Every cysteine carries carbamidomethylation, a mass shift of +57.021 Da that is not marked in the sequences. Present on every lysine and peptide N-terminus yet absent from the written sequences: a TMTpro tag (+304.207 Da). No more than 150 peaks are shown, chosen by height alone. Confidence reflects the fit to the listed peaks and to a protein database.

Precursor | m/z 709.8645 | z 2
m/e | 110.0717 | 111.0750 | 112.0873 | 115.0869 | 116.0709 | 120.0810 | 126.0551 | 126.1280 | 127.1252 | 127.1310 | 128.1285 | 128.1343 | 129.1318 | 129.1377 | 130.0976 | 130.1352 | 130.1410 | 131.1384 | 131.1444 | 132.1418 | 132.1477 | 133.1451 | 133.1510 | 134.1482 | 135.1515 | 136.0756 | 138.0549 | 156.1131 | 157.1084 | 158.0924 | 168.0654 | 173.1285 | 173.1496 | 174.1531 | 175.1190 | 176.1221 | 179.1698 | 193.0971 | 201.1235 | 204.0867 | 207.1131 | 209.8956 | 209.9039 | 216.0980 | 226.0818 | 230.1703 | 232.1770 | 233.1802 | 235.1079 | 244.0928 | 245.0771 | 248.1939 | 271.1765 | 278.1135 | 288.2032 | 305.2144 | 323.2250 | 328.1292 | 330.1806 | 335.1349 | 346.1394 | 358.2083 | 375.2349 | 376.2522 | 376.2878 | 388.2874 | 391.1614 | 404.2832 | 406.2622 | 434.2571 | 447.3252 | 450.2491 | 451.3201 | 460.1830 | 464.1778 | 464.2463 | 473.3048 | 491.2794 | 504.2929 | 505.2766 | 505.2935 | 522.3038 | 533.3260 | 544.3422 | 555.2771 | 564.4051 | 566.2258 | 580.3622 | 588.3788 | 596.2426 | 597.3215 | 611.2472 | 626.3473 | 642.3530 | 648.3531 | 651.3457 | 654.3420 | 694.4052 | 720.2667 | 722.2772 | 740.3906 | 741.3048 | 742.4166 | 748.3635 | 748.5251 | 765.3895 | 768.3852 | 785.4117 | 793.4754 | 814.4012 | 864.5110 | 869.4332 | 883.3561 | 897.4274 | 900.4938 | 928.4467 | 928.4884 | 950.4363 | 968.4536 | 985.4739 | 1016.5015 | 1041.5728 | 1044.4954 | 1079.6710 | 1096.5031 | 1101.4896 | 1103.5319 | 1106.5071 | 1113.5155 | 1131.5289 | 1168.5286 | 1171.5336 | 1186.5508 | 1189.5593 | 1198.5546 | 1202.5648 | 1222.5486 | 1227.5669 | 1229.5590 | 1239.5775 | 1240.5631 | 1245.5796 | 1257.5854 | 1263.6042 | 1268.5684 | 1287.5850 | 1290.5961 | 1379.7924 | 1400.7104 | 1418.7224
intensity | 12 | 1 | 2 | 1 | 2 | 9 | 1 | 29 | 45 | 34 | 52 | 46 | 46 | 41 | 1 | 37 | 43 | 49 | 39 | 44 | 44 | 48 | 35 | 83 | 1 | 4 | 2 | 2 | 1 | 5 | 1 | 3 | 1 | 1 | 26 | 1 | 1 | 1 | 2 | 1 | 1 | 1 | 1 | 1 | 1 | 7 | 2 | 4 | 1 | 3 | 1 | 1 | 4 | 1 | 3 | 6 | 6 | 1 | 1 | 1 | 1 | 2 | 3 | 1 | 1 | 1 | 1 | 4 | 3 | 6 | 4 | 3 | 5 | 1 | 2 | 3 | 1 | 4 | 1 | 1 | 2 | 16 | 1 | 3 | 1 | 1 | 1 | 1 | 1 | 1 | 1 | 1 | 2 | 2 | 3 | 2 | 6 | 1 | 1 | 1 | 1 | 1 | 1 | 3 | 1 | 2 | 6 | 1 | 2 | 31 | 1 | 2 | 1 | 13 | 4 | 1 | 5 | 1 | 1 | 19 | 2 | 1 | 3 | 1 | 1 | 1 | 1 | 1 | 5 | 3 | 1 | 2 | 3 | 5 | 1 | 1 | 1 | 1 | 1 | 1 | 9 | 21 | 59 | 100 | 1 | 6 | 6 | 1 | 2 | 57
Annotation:
* 175.1190 = y1 +R
* 288.2032 = y2 +L
* 375.2349 = y3 +S
* 522.3038 = y4 +F
* 651.3457 = y5 +E
* 765.3895 = y6 +N
* 928.4467 = y7 +Y
* 985.4739 = y8 +G
* 434.2571 = b1 +E
* 491.2794 = b2 +G
* 654.3420 = b3 +Y
* 768.3852 = b4 +N
* 897.4274 = b5 +E
* 1044.4954 = b6 +F
* 1131.5289 = b7 +S
* 157.1084 = y1-H2O
* 158.0924 = y1-NH3
* 271.1765 = y2-NH3
* 358.2083 = y3-NH3
* 504.2929 = y4-H2O
* 505.2766 = y4-NH3
* 748.3635 = y6-NH3
* 968.4536 = y8-NH3
* 1113.5155 = b7-H2O
* 406.2622 = a1
* 626.3473 = a3
* 740.3906 = a4
* 869.4332 = a5
* 1016.5015 = a6
* 1103.5319 = a7
* 1418.7224 = prec
* 335.1349 = int. GYN
* 391.1614 = int. NEF
* 464.1778 = int. GYNE
* 112.0873 = imm(R-NH3)
* 120.0810 = imm(F)
* 136.0756 = imm(Y)
* 305.2144 = tag ion
* 126.1280 = reporter
* 127.1252 = reporter
* 127.1310 = reporter
* 128.1285 = reporter
* 128.1343 = reporter
* 129.1318 = reporter
* 129.1377 = reporter
* 130.1352 = reporter
* 130.1410 = reporter
* 131.1384 = reporter
* 131.1444 = reporter
* 132.1418 = reporter
* 132.1477 = reporter
* 133.1451 = reporter
* 133.1510 = reporter
* 134.1482 = reporter
* 135.1515 = reporter
* 176.1221 = y1 isotope
Possible peptides:
1. EGYNEFSLR: 0.99
Molecular formula: C57[13C]7H96N14[15N]2O20
Calculated monoisotopic mass: 1417.7162 Da
Precursor error: -1.3 ppm
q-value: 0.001
Source protein: Spondin-1-like (LOC103052899, A0A9F2QW79)
Residues: 56-64

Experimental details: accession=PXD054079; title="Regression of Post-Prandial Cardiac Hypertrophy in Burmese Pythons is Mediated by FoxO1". Species: Python bivittatus. The sample: material: heart ventricle tissue; mixed: pooled feeding timepoints (TMT multiplex). Proteolytic enzyme: trypsin. MS/MS acquired on Q Exactive HF-X. The software merged each recognised isotope cluster into one peak at charge 1.